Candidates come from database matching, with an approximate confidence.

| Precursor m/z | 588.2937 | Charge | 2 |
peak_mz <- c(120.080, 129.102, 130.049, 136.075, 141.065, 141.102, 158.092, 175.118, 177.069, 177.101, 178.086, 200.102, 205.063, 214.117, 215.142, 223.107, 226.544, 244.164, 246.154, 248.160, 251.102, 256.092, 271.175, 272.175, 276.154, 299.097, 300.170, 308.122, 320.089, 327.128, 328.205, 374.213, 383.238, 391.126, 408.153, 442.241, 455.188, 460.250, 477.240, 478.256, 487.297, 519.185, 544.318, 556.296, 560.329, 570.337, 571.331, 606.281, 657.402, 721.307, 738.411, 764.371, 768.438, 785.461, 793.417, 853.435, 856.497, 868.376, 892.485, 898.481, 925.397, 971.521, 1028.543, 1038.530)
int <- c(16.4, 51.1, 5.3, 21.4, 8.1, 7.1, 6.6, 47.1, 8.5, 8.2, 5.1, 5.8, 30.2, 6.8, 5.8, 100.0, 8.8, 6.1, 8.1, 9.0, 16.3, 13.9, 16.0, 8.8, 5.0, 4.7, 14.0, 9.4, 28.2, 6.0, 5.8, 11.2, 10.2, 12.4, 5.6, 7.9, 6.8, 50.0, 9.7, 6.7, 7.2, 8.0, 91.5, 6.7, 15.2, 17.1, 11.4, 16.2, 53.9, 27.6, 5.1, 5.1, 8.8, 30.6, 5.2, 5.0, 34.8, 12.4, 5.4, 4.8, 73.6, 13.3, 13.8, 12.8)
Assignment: M(ox)GDAQIGLQAR (confidence 0.99)
PTMs: oxidation on M1
Molecular formula: C47H82N16O17S
Calculated mass: 1174.5765 Da
Matched intensity: 41%
Cleavages seen: 10 of 10
Protein match: Protein RecA (recA, H9UDW4)
Position in protein: 160-170
Precursor neutral mass: 1174.573 Da
Fragment matches: y1 (175.118) | y2 (246.154) | y3 (374.213) | y4 (487.297) | y5 (544.318) | y6 (657.402) | y7 (785.461) | y8 (856.497) | y9 (971.521) | y10 (1028.543) | b2 (205.063) | b3 (320.089) | b4 (391.126) | b5 (519.185) | y1-NH3 (158.092) | y7-NH3 (768.438) | b2-CH4SO (141.065) | b3-CH4SO (256.092) | b4-CH4SO (327.128) | b5-CH4SO (455.188) | a2 (177.069) | precursor-CH4SO^2 (556.296)

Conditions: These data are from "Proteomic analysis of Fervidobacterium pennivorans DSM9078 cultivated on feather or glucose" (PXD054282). The material is from Fervidobacterium pennivorans DSM 9078. Sample details: strain: DSM 9078; genome: CP003260. Digest: trypsin. The instrument was Orbitrap Exploris 480.